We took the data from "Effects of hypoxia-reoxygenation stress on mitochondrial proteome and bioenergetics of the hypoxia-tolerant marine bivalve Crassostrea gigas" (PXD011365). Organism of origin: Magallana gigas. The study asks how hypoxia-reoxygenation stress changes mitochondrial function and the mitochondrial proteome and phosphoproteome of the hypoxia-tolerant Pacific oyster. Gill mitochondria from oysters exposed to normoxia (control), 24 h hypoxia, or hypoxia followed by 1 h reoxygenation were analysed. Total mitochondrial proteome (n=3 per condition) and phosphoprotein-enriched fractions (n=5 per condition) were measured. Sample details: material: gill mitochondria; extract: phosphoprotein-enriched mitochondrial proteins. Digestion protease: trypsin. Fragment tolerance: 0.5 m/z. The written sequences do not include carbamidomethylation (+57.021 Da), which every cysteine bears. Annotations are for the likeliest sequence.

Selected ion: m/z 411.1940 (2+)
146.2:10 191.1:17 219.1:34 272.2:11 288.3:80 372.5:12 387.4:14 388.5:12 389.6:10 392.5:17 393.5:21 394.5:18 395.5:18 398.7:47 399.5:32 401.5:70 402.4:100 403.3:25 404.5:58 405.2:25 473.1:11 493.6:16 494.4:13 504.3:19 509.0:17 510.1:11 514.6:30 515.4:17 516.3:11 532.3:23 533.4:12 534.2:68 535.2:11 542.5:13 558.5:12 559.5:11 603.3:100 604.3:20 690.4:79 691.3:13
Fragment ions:
y2	288.3
y4	532.3
y5	603.3
y6	690.4
b2	219.1
b5	534.2
a2	191.1
p-H2O++	402.4
b5 isotope	535.2
y5 isotope	604.3
y6 isotope	691.3
First choice: MSAEDIR
Conf.: near certain, 99%
Not ruled out: none
Modifications: none
Molecular formula: C32H56N10O13S
Precursor error: -1.8 ppm
Share of listed intensity explained: 48%
Measured neutral mass: 820.373 Da
Stretches of unproven order: E4-D5, I6-R7